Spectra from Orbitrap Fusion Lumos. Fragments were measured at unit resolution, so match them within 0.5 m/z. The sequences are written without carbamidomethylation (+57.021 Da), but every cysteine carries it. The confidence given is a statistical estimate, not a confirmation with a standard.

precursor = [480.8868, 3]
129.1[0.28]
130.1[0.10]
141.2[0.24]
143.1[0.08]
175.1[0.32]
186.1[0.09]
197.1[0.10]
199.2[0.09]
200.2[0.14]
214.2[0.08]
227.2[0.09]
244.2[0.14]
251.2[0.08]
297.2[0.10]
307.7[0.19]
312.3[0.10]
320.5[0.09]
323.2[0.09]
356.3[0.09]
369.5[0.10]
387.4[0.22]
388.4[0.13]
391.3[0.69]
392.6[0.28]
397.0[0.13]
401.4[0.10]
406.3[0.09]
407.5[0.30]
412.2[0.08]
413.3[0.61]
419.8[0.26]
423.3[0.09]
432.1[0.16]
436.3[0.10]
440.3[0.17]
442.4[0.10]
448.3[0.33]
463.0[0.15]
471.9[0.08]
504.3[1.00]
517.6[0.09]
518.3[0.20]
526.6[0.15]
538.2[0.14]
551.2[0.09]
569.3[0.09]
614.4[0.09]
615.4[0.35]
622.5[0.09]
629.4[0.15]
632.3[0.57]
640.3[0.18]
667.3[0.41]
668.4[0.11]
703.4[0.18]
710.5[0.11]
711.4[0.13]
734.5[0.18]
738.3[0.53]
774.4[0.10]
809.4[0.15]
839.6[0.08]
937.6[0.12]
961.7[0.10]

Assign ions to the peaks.
175.1 y(1), 391.3 y(3), 504.3 y(4), 632.3 y(5), 703.4 y(6), 774.4 y(7), 538.2 b(5), 667.3 b(6), 738.3 b(7), 809.4 b(8), 614.4 y(5)-H2O, 615.4 y(5)-NH3, 312.3 b(3)-H3PO4, 440.3 b(5)-H3PO4, 640.3 b(7)-H3PO4, 711.4 b(8)-H3PO4, 356.3 b(8)-H3PO4(2+), 569.3 b(11)(2+) or b(6)-H3PO4, 448.3 precursor-H3PO4(3+), 668.4 b(6) isotope

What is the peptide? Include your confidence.
KNS[+79.9663]GAEAAQLSER
Certainty: high

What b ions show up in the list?
b5, b6, b7 and b8.

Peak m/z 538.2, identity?
The identity of the m/z 538.2 peak is b(5): the first 5 residues (KNSGA), charge 1+.